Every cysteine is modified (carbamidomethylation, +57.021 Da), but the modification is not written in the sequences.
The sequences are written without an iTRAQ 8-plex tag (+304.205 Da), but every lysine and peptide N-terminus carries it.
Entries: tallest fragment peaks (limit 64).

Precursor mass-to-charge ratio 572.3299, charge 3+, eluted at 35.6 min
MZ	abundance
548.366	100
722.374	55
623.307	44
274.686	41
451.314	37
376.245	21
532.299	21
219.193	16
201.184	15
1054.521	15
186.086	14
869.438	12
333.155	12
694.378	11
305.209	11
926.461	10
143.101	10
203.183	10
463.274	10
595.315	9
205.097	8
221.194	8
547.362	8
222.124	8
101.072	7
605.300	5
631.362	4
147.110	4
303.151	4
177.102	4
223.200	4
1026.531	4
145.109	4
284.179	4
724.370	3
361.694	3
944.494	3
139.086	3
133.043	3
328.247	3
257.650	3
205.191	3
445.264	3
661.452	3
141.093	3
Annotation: 451.314 is y_1 +K | 548.366 is y_2 +P | 274.686 is y_2(2+) | 661.452 is y_3 +L | 376.245 is b_1 +A | 463.274 is b_2 +S | 623.307 is b_3 +C | 722.374 is b_4 +V | 869.438 is b_5 +F | 926.461 is b_6 +G | 1054.521 is b_7 +Q | 445.264 is b_2-H2O | 605.300 is b_3-H2O | 595.315 is a_3 | 694.378 is a_4 | 1026.531 is a_7 | 177.102 is int FG-CO | 186.086 is int GQ | 205.097 is int FG | 333.155 is int FGQ | 101.072 is imm Q | 133.043 is imm C(cam) | 305.209 is whole tag
Ranking:
1) ASCVFGQLPK: 99%
PTMs: only the fixed ones
Theoretical neutral mass: 1713.9697 Da
Mass error: -1.1 ppm
Explained intensity: 75%
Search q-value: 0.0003
Residues the ladder does not order: none

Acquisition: The digest was prepared with trypsin. The instrument was Q Exactive.